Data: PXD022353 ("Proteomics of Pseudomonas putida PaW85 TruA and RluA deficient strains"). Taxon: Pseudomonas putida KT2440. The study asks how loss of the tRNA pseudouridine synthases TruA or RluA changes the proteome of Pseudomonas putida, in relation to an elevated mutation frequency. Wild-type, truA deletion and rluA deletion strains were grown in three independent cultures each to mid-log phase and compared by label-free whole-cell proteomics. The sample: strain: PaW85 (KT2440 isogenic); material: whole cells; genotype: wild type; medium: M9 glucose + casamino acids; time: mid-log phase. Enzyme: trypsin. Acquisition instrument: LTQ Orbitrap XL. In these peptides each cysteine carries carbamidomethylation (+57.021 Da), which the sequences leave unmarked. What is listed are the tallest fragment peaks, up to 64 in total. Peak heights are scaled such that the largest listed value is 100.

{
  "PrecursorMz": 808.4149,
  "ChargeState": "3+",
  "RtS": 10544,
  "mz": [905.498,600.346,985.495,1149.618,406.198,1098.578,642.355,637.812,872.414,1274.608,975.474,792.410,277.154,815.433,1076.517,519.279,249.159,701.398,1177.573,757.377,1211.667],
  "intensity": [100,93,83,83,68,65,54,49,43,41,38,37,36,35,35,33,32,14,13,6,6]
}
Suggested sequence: IGQAVHWLPFPTTCNTPTQVR
Reliability: 0.90
Calculated mass: 2422.2216 Da
Precursor error: +0.5 ppm
Intensity explained: 56%
Bonds covered: 9 of 20
Neutral mass: 2422.223 Da
Order not fixed by the main ion series: I1-W7, P9-F10, P17-R21
Explained peaks: y_5 600.35; y_11++ 637.81; y_6 701.40; b_7 792.41; y_7 815.43; b_8 905.50; y_8 975.47; y_9 1076.52; b_10 1149.62; y_10 1177.57; y_11 1274.61
Probable second peptide in the scan: LYEIIIDDPAEVAR/2 at m/z 808.93, with b_2 277.15; b_3 406.20; b_4 519.28; y_6 642.36; y_8 872.41; y_9 985.50; y_10 1098.58; y_11 1211.67